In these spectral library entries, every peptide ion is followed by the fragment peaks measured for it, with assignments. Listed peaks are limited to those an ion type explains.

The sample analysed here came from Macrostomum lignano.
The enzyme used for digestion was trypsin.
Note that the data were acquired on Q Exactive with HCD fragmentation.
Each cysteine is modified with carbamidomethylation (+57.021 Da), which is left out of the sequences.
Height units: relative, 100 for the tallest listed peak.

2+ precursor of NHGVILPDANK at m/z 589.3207
110.0718(52) = imm H
129.1025(100) = y1-H2O
130.0866(22) = y1-NH3
147.1129(38) = y1
213.0875(15) = internal-PD
235.0828(74) = b2-NH3
244.1295(11) = y2-NH3
252.1095(91) = b2
261.1557(27) = y2
270.1816(16) = internal-GVI
284.1241(11) = internal-PDA
292.1045(17) = b3-NH3
309.1308(38) = b3
332.1931(34) = y3
391.1741(15) = b4-NH3
398.1670(11) = internal-PDAN
408.1993(28) = b4
504.2549(13) = b5-NH3
521.2837(25) = b5
526.2632(9) = y5-H2O
527.2459(15) = y5-NH3
532.2962(9) = y10++
544.2734(69) = y5
634.3674(21) = b6
657.3596(19) = y6
770.4416(13) = y7
926.5308(25) = y9
Certainty: 99%

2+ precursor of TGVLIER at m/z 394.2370
102.0553(12) = imm E
112.0871(7) = imm R-NH3
131.0815(25) = a2
141.0657(10) = b2-H2O
158.0923(12) = y1-NH3
159.0763(60) = b2
175.1189(87) = y1
230.1496(6) = a3
240.1341(7) = b3-H2O
258.1445(22) = b3
270.1805(6) = internal-GVL
287.1349(12) = y2-NH3
304.1611(16) = y2
400.2176(6) = y3-NH3
417.2449(50) = y3
530.3292(100) = y4
629.3974(26) = y5
686.4186(34) = y6
Certainty: 99%

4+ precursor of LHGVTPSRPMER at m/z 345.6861
104.0536(7) = imm M
110.0718(83) = imm H
112.0874(25) = imm R-NH3
129.1023(39) = internal-GV-CO
157.0972(9) = internal-GV
158.0927(9) = y1-NH3
175.1193(98) = y1
185.0927(6) = internal-PS
195.0881(23) = internal-HG
201.1234(23) = internal-VT
223.1557(6) = a2
230.1222(6) = y5+++
244.1411(7) = internal-SR
251.1504(78) = b2
254.1612(20) = internal-RP
308.1716(85) = b3
341.1937(20) = internal-PSR
358.1454(5) = internal-PME
379.2460(35) = a4
388.1976(56) = y6++
407.2391(29) = b4
428.2118(7) = y7-NH3++
436.7241(100) = y7++
532.2552(55) = y4
698.3292(21) = internal-PSRPME
758.3598(23) = y6-NH3
Certainty: 99%